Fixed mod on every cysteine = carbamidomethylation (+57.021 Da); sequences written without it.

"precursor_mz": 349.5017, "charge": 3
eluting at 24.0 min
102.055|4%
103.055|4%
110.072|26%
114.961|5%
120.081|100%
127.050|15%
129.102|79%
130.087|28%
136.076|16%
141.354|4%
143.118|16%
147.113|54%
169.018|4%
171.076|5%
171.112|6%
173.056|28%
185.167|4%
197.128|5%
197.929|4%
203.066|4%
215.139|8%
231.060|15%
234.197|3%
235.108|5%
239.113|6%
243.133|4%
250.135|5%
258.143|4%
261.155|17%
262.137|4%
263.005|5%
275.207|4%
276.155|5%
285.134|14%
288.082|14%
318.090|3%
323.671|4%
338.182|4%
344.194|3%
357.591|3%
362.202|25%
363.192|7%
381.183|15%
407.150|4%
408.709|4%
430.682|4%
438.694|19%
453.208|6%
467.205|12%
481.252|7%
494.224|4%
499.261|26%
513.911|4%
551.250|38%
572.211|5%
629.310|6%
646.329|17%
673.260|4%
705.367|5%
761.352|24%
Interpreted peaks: {"imm H": 110.072, "imm F": 120.081, "y1-H2O": 129.102, "y1-NH3": 130.087, "a2": 143.118, "y1": 147.113, "b2": 171.112, "internal GN[+0.9840]": 173.056, "internal N[+0.9840]D-CO": 203.066, "internal N[+0.9840]D": 231.060, "internal HT": 239.113, "y4++": 250.135, "a3": 258.143, "y2": 261.155, "internal FH": 285.134, "internal GN[+0.9840]D": 288.082, "y5++": 323.671, "y3-H2O": 344.194, "y3": 362.202, "y6++": 381.183, "y7++": 438.694, "y8++": 467.205, "y4-H2O": 481.252, "y4": 499.261, "y5": 646.329, "y6": 761.352}
Possible sequences: {"LGN[+0.9840]DFHTNK": "99%"}
PTMs: deamidation on N3 | Mass error: +0.4 ppm | Share of listed intensity explained: 73% | Bonds covered: 8 of 8 | Organism: Homo sapiens

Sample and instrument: The sample is from Homo sapiens. The sample: strain: MCF7; material: cell line. Cleavage enzyme: trypsin. These are HCD spectra.